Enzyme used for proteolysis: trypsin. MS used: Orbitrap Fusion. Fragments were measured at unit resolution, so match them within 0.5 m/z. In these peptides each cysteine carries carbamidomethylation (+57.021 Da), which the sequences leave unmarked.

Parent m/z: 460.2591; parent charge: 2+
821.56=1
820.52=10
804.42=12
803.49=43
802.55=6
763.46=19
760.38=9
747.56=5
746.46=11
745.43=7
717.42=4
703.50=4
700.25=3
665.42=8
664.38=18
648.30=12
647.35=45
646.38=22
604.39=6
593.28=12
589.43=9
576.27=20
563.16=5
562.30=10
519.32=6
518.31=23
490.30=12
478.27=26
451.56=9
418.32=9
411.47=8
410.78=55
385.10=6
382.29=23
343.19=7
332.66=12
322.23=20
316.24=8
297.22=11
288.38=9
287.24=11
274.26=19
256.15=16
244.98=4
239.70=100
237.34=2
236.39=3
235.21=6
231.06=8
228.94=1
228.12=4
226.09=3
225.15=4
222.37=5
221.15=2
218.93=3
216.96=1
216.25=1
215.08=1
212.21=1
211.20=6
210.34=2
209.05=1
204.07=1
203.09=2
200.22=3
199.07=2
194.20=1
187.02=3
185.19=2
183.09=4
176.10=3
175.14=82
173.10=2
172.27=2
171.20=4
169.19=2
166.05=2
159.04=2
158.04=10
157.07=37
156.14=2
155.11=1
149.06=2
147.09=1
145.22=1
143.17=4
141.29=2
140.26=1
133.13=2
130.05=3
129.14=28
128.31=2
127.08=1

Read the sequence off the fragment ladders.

Given a precursor m/z of 460.2591 and a charge of 2+, the neutral mass equals 918.504 Da.

Starting from water plus a proton (19.018), the y series reads from the C-terminus:
y1 175.14: +156.12 = R
y3 478.27: +303.13 = perhaps F + R, or M(+15.99) + R (order unknown)
y4 593.28: +115.01 = D
y5 664.38: +71.10 = A
y6 763.46: +99.08 = V
y7 820.52: +57.06 = G
Delta mass, final y ion to intact peptide (MH+): 98.99 = V

b series from the N-terminal end, starting value H+ (1.007):
b ion 157.07: +156.06 = perhaps R, or G + V (order unknown)
b ion 256.15: +99.08 = V
b ion 589.43: +333.28 = perhaps F + W, or M(+15.99) + W (order unknown)
Between the last b ion and the whole peptide (MH+ - H2O): 312.07 = perhaps R + R

Between the cleavages of b 589.43 and y 478.27, by the precursor mass: 147.18 = F
Between the cleavages of b 589.43 and y 175.14, by the precursor mass: 155.95 = R

The peptide comes out as VGVADFRR, calculated mass 918.504 Da.

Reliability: firm
Peaks accounted for: 129.14 = a2, 157.07 = b2, 175.14 = y1, 228.12 = a3, 256.15 = b3, 297.22 = y4++, 332.66 = y5++, 382.29 = y6++, 410.78 = y7++, 478.27 = y3, 576.27 = y4-NH3, 589.43 = b6, 593.28 = y4, 647.35 = y5-NH3, 648.30 = y5-NH3 isotope, 664.38 = y5, 665.42 = y5 isotope, 717.42 = a7, 763.46 = y6, 820.52 = y7, 821.56 = y7 isotope